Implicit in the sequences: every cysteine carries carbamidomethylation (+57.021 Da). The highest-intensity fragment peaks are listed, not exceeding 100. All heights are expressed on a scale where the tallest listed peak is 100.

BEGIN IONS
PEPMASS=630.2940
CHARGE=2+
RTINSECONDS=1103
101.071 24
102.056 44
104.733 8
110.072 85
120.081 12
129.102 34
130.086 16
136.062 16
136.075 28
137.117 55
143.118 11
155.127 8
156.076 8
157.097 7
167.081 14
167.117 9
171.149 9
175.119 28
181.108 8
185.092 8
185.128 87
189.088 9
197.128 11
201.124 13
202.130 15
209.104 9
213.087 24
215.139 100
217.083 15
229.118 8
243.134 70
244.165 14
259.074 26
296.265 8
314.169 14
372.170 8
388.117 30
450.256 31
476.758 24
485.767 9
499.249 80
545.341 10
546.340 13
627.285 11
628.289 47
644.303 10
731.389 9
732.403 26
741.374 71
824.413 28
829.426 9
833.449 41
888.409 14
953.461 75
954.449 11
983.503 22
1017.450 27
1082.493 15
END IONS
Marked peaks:
185.128,y1 +R(+10.01)
314.169,y2 +E
499.249,y4 +NA
628.289,y5 +E
741.374,y6 +L
888.409,y7 +M(+15.99)
1017.450,y8 +E
243.134,b2 +IE
372.170,b3 +E
167.117,y1-H2O
824.413,y7-CH4SO
1082.493,y9-CH4SO
215.139,a2
102.056,imm. E
Peptide call: IEEM(+15.99)LENAER(+10.01)
Confidence: almost certain
Chemical formula: C44[13C]6H84N10[15N]4O21S
Matched intensity: 42%
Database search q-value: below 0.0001
Protein match: Double-strand break repair protein MRE11 (MRE11, P49959)
Organism: Homo sapiens
Residues the ladder does not order: I1-E2, N7-A8

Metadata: The sample is from Homo sapiens. Sample details: strain: HEK293T; material: nuclear extract pull-down; extract: mononucleosome pull-down, in-gel digest; bait: H2AK119ub1 mononucleosome and unmodified H2A mononucleosome mixed. Proteolysis was carried out with trypsin. Acquisition: HCD on Q Exactive.